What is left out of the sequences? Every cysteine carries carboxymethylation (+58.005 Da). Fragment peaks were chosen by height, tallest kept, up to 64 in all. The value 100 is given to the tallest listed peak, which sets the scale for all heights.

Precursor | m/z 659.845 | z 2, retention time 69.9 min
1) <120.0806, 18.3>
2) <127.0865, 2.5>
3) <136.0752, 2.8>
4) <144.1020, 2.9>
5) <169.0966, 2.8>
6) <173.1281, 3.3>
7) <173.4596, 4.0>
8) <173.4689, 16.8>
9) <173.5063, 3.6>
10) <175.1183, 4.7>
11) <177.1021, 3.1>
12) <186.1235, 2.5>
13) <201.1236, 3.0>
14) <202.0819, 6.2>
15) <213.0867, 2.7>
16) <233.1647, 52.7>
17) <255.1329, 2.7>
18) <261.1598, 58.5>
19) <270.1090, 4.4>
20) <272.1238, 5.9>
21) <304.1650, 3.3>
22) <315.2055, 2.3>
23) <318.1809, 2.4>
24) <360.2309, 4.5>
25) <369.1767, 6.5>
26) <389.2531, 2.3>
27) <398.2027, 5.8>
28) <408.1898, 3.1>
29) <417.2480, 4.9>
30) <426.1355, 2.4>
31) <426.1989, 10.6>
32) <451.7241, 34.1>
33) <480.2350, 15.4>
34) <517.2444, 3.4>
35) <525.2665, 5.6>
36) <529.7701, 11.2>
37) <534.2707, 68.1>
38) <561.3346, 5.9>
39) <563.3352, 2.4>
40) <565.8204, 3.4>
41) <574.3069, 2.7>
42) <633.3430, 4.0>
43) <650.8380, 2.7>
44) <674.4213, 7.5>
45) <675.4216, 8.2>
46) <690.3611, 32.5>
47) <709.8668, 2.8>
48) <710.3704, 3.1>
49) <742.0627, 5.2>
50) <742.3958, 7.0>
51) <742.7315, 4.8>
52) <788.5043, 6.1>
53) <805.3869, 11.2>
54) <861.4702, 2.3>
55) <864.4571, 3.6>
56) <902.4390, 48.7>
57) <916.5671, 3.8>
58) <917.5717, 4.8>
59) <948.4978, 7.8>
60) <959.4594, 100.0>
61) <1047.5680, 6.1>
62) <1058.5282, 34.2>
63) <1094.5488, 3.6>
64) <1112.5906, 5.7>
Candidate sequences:
1. FLVGPDGVP(ox)VM(ox)R | fair
Neutral mass: 1317.675 Da
Ion assignments: imm. F at 120.0806, y1 at 175.1183, int. PD at 213.0867, a2 at 233.1647, b2 at 261.1598, int. GPD at 270.1090, int. DGV at 272.1238, b3 at 360.2309, int. VGPD at 369.1767, a4 at 389.2531, b4 at 417.2480, y8^2 at 451.7241, y9^2 at 480.2350, y4-17 at 517.2444, y10^2 at 529.7701, y4 at 534.2707, y5 at 633.3430, precursor-18^2 at 650.8380, y6 at 690.3611, y7 at 805.3869, y8 at 902.4390, y9 at 959.4594, y10 at 1058.5282

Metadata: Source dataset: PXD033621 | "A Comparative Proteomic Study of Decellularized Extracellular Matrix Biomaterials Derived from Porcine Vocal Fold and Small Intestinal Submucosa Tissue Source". The origin of the sample is Sus scrofa. Conditions of this sample: material: small intestinal submucosa; treatment: decellularized (commercial). Protease: trypsin. The mass spectrometer was Orbitrap Fusion.